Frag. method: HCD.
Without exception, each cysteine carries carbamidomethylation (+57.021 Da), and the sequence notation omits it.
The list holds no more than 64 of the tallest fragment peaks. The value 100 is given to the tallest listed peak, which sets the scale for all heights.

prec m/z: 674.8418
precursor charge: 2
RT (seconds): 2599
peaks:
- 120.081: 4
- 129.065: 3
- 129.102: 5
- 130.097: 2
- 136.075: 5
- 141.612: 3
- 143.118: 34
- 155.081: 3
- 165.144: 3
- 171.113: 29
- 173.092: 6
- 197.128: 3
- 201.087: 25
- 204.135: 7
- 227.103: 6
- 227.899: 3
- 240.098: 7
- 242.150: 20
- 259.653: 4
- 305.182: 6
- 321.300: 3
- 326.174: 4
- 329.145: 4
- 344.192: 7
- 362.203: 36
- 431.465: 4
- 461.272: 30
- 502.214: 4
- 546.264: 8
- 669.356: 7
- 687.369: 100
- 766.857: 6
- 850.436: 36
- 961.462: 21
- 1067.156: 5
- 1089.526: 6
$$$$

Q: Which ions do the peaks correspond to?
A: 204.14: y(2) +GK, 305.18: y(3) +T, 362.20: y(4) +G, 461.27: y(5) +V, 687.37: y(7) +PE, 344.19: y(7)²⁺, 850.44: y(8) +Y, 171.11: b(2) +GL, 242.15: b(3) +A, 129.10: y(1)-H2O, 669.36: y(7)-H2O, 961.46: y(9)-NH3, 1089.53: y(10)-H2O, 143.12: a(2), 173.09: int AE-CO, 201.09: int AE, 227.10: int PE, 326.17: int PEV, 329.15: int AEQ, 136.08: imm Y

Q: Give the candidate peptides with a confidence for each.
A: GLAEQYPEVGTGK 0.99

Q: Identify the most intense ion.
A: The ion at m/z 687.369 is y(7), corresponding to the last 7 residues (PEVGTGK), charge 1+.

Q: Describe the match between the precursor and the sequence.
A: m/z calculated: 674.8408. Resulting error: +1.5 ppm.

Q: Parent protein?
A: Multifunctional procollagen lysine hydroxylase and glycosyltransferase LH3 (PLOD3, O60568), residues 149 to 161.

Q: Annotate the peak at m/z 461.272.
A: m/z 461.272 is due to y(5), that is, the last 5 residues (VGTGK), charge 1+.